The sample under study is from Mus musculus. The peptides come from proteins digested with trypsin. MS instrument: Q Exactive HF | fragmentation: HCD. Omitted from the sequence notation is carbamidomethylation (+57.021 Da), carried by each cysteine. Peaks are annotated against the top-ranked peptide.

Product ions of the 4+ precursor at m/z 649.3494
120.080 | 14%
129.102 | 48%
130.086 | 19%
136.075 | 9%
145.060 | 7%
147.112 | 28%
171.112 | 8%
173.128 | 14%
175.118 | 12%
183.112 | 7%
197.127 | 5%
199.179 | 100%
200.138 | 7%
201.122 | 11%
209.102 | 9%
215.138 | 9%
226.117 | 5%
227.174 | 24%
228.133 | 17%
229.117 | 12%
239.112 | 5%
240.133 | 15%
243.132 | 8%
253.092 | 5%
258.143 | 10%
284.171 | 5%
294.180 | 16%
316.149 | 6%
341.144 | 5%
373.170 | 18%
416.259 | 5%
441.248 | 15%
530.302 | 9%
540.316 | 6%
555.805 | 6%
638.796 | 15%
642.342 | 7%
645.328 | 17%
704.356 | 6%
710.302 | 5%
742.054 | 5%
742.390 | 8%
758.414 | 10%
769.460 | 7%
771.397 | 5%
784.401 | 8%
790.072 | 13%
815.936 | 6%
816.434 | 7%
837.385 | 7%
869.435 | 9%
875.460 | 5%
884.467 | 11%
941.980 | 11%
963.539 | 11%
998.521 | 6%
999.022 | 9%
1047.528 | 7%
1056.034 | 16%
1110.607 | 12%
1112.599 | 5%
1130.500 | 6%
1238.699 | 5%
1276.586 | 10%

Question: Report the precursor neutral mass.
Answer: 2593.368 Da, which is the difference m/z − 1.00728 multiplied by 4.

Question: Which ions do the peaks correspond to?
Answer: y1 +K (147.112), y2 +F (294.180), y3 +F (441.248), y4 +V (540.316), y6 +TK (769.460), y8 +GH (963.539), y9 +F (1110.607), y9^2 (555.805), y10 +K (1238.699), y13^2 +TQY (815.936), y14^2 +H (884.467), y15^2 +D (941.980), y16^2 +I (998.521), y17^2 +D (1056.034), y17^3 (704.356), y18^3 +I (742.054), y20^3 +GS (790.072), b2 +LL (227.174), y1-H2O (129.102), y1-NH3 (130.086), y14-H2O^2 (875.460), a2 (199.179), internal GS (145.060), internal LG (171.112), internal SI-CO (173.128), internal SI-H2O (183.112), internal SI (201.122), internal ID (229.117), internal HT (239.112), internal LGS-H2O (240.133), internal DH (253.092), internal LGS (258.143), internal SID (316.149), internal GSID (373.170), immonium F (120.080), immonium Y (136.075), y18^3+i (742.390), y13^2+i (816.434), y16^2+i (999.022)

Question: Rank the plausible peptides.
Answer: LLGSIDIDHTQYKFGHTKVFFK, confident, 99%

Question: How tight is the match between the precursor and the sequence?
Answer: By calculation the m/z is 649.3496, which means an error of -0.3 ppm.